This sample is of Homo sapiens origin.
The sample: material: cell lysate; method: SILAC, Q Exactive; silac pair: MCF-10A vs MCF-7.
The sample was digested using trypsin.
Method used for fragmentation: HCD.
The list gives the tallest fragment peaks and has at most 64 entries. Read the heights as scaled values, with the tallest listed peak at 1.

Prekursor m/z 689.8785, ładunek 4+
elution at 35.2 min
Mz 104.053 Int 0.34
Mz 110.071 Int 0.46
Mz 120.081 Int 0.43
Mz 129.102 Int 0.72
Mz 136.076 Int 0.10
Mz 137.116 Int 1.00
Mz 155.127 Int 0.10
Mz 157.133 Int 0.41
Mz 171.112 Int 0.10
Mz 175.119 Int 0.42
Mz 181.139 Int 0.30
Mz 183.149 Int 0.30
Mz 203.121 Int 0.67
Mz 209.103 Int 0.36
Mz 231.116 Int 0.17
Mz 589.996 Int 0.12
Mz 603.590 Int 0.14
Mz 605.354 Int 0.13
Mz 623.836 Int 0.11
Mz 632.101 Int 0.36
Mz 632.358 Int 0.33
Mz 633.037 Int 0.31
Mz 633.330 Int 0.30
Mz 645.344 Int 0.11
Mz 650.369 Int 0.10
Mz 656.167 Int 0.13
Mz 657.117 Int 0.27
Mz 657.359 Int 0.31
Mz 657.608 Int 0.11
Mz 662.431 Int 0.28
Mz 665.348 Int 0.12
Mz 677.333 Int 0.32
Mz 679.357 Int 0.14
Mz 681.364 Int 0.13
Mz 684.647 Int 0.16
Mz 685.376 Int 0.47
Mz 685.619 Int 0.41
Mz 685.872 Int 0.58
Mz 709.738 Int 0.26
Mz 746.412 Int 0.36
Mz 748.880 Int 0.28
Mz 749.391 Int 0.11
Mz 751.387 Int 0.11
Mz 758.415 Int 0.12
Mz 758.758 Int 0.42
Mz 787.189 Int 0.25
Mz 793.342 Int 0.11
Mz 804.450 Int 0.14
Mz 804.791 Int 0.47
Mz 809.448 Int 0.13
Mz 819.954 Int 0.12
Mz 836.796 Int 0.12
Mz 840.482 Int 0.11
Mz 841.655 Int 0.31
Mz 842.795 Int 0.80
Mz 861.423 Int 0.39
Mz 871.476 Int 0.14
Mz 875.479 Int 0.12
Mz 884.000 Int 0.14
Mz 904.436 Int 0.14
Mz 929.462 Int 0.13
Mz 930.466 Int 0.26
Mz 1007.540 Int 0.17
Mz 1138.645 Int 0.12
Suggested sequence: MVNHFIAEFKRKHKKDISENKR isolated at M+1
Probability correct: 0.90
Explained intensity: 36% | Bond coverage: 11 of 21 | Protein: Heat shock cognate 71 kDa protein (HSPA8, P11142) | Location: 237-258 | Measured neutral mass: 2755.485 Da (M+1 peak) | Order not shown by the fragments: I6-E8, F9-K14, S18-K21
Fragment annotation:
175.119 → y1
633.330 → y5
746.412 → y6
605.354 → y14^3
709.738 → y17^3
758.758 → y18^3
804.450 → y19^3
603.590 → y19^4
632.101 → y20^4
875.479 → y21^3
231.116 → b2
884.000 → b14^2
632.358 → b15^3
203.121 → a2
685.376 → p-NH3^4
104.053 → immonium M
110.071 → immonium H
120.081 → immonium F
804.791 → y19^3 isotope